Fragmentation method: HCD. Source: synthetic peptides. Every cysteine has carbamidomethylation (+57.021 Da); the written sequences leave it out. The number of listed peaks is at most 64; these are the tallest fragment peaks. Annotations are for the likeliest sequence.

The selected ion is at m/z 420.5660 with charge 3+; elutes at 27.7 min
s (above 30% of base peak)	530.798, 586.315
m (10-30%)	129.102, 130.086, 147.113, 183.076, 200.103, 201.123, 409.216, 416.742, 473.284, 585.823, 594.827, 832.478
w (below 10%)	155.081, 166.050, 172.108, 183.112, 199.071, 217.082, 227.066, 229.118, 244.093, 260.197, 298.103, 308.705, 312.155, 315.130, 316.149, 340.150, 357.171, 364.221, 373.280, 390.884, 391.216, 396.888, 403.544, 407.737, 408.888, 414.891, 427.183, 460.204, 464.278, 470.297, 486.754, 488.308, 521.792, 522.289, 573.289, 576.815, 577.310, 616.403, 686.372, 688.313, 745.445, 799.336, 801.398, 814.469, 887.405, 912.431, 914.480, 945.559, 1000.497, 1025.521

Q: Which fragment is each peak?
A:
m/z 147.11: y1
m/z 260.20: y2
m/z 373.28: y3
m/z 488.31: y4
m/z 616.40: y5
m/z 308.71: y5^2
m/z 745.45: y6
m/z 832.48: y7
m/z 416.74: y7^2
m/z 945.56: y8
m/z 473.28: y8^2
m/z 530.80: y9^2
m/z 594.83: y10^2
m/z 396.89: y10^3
m/z 200.10: b2
m/z 315.13: b3
m/z 887.41: b8
m/z 1000.50: b9
m/z 129.10: y1-H2O
m/z 130.09: y1-NH3
m/z 470.30: y4-H2O
m/z 364.22: y6-H2O^2
m/z 814.47: y7-H2O
m/z 407.74: y7-H2O^2
m/z 464.28: y8-H2O^2
m/z 521.79: y9-H2O^2
m/z 522.29: y9-NH3^2
m/z 585.82: y10-H2O^2
m/z 586.32: y10-NH3^2
m/z 183.08: b2-NH3
m/z 298.10: b3-NH3
m/z 172.11: a2
m/z 414.89: precursor-NH3^3
m/z 183.11: int(LS-H2O)
m/z 199.07: int(SE-H2O)
m/z 201.12: int(LS)
m/z 217.08: int(SE)
m/z 229.12: int(DL)
m/z 244.09: int(QD)
m/z 316.15: int(DLS)
m/z 460.20: int(SEKD)

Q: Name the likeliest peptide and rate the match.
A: AQDLSEKDLLK
Match confidence: 99%
Close rivals: -